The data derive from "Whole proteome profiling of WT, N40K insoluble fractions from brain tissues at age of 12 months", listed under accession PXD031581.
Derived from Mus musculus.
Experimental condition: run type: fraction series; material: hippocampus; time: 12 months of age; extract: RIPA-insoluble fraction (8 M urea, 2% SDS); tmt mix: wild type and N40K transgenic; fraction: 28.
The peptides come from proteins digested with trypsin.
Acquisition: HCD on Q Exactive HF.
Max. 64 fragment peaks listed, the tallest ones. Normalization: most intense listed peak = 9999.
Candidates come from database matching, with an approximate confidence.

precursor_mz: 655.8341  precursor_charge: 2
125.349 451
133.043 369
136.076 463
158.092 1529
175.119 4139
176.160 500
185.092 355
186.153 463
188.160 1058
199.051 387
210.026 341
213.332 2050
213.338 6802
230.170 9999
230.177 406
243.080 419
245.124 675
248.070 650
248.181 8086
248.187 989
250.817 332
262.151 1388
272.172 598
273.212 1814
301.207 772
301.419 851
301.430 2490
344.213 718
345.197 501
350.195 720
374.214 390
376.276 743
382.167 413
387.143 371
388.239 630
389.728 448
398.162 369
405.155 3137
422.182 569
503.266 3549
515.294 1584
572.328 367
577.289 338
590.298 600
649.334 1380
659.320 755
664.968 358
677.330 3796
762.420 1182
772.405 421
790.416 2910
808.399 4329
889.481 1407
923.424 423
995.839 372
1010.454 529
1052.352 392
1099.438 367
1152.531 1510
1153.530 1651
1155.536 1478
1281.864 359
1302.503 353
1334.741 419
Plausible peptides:
- (+229.16)-ASDSSLVC(+57.02)SR [very high]
Molecular formula: C49[13C]4H92N15[15N]O20S
Theoretical neutral mass: 1309.6499 Da
Bonds covered: 9 of 9
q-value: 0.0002
Species: Mus musculus
Matched peaks: Imm-C(cam) (133.043), y1-NH3 (158.092), y1 (175.119), tag ion (230.170), y2-NH3 (245.124), y2 (262.151), a1 (273.212), b1 (301.207), b2 (388.239), y3-NH3 (405.155), y3 (422.182), b3 (503.266), b4 (590.298), a5 (649.334), b5-H2O (659.320), b5 (677.330), a6 (762.420), b6-H2O (772.405), b6 (790.416), y7 (808.399), b7 (889.481), y8 (923.424), y9 (1010.454)